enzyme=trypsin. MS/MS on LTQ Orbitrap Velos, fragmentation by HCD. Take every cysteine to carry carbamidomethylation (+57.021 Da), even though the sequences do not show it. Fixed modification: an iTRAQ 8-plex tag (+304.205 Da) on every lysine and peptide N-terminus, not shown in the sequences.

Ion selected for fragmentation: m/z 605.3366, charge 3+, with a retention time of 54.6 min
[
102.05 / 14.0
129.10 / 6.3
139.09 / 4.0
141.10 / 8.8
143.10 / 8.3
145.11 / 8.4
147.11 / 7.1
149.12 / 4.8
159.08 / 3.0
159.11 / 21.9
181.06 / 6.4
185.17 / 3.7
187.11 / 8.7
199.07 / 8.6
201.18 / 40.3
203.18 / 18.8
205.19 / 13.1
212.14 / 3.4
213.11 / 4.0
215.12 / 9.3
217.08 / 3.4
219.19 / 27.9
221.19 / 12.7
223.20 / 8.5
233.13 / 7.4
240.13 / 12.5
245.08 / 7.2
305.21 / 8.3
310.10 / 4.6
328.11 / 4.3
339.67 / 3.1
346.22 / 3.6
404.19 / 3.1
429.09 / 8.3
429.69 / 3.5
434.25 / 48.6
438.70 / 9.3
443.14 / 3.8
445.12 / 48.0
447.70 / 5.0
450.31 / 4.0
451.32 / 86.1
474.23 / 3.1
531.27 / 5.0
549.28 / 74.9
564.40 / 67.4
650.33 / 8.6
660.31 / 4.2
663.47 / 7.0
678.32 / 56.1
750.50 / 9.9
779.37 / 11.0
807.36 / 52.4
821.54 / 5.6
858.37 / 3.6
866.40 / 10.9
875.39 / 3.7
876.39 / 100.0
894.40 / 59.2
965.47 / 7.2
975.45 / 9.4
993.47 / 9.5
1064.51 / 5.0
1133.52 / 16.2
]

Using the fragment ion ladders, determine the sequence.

Neutral mass 1812.988 Da (precursor m/z 605.3366, 3+).

For the y series, read from the C-terminus and start from water plus a proton (19.018):
y1 451.32: +432.30 = K(+304.21)
y2 564.40: +113.08 = L/I
y3 663.47: +99.07 = V
y4 750.50: +87.03 = S
y5 821.54: +71.04 = A
From the last y ion up to MH+: 992.46 = an open gap

From a start of one proton (1.007), the b ions read from the N-terminal end:
b1 434.25: +433.24 = E with the terminal +304.21
b2 549.28: +115.03 = D
b3 678.32: +129.04 = E
b4 807.36: +129.04 = E
b5 894.40: +87.04 = S
b6 993.47: +99.07 = V
b7 1064.51: +71.04 = A

EDEESVASVIK is the matched peptide, and its calculated mass is 1812.993 Da. These steps cannot tell L from I.

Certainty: 0.99
Ions assigned: 876.39 [b5-H2O+] | 451.32 [y1+] | 549.28 [b2+] | 564.40 [y2+] | 894.40 [b5+] | 678.32 [b3+] | 807.36 [b4+] | 434.25 [b1+] | 159.11 [int SV-CO] | 1133.52 [b8-H2O+] | 102.05 [imm(E)] | 779.37 [a4+] | 866.40 [a5+] | 750.50 [y4+] | 993.47 [b6+] | 975.45 [b6-H2O+] | 187.11 [int SV] | 199.07 [int ES-H2O] | 650.33 [a3+] | 305.21 [cleaved tag] | 245.08 [int DE] | 965.47 [a6+] | 663.47 [y3+] | 821.54 [y5+] | 531.27 [b2-H2O+] | 1064.51 [b7+] | 660.31 [b3-H2O+] | 217.08 [int ES] | 159.08 [int AS]